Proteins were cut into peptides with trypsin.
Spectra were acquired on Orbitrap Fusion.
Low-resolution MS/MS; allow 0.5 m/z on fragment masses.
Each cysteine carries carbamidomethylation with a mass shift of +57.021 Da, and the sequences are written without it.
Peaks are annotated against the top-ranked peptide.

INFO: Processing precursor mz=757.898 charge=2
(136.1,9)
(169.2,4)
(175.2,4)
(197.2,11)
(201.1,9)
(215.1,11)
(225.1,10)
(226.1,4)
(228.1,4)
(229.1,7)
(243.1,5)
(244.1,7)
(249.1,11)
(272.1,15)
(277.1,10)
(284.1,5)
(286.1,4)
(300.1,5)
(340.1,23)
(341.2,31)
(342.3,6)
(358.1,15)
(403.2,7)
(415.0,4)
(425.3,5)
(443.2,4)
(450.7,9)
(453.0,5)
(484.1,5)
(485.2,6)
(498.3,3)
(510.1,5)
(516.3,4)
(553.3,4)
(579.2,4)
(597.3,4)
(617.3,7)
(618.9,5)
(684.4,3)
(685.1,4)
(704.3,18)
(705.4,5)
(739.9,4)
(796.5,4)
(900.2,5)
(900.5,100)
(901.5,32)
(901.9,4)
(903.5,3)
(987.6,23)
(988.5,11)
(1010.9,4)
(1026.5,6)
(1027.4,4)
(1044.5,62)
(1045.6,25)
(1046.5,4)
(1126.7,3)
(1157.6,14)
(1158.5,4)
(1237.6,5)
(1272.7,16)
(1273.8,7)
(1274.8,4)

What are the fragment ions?
y(1) +R (175.2); y(2) +P (272.1); y(3) +M (403.2); y(4) +L (516.3); y(5) +T (617.3); y(6) +S (704.3); y(8) +PV (900.5); y(8)^2 (450.7); y(9) +S (987.6); y(10) +G (1044.5); y(11) +L (1157.6); y(12) +D (1272.7); b(2) +EL (243.1); b(3) +D (358.1); y(4)-18 (498.3); y(10)-18 (1026.5); b(2)-18 (225.1); b(3)-18 (340.1); b(6)-18 (597.3); a(2) (215.1); a(4) (443.2); y(6)+i (705.4); y(8)+i (901.5); y(9)+i (988.5); y(10)+i (1045.6); y(11)+i (1158.5); y(12)+i (1273.8)

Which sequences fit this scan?
ELDLGSPVSTLMPR
Certainty: 0.99